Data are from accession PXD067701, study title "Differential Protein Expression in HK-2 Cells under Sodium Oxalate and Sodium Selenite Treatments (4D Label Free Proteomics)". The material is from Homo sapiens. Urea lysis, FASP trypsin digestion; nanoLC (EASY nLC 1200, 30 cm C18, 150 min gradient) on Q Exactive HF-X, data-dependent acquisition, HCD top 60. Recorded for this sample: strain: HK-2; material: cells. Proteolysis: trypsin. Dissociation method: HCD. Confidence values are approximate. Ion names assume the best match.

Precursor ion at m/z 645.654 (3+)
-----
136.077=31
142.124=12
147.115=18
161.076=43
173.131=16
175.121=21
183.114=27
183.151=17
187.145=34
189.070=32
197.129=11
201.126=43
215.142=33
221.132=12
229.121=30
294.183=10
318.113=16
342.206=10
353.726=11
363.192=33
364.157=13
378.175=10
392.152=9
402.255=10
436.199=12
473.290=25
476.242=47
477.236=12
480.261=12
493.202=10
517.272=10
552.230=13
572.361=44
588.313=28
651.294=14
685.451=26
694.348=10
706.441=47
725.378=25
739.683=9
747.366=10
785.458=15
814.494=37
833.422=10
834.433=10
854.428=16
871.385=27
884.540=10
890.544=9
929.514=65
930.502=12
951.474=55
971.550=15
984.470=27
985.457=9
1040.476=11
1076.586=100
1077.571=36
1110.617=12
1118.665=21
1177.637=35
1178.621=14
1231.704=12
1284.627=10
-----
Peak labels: 136.077 is imm(Y), 175.121 is y1, 318.113 is int(GME), 363.192 is y6++, 402.255 is y3, 436.199 is b8++, 476.242 is y8++, 517.272 is y4, 552.230 is b5, 588.313 is y5, 651.294 is b6, 725.378 is y6, 854.428 is y7, 871.385 is b8, 951.474 is y8, 984.470 is b9
Best match: PGMEHVYGIPEHADNLR (secure, 99%)
Modified residues: none | Calculated monoisotopic mass: 1933.9105 Da | Matched intensity: 27% | Bond coverage: 10 of 16 | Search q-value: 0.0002 | Taxon: Homo sapiens | Observed mass: 1933.940 Da | Specificity: one end was not made by the enzyme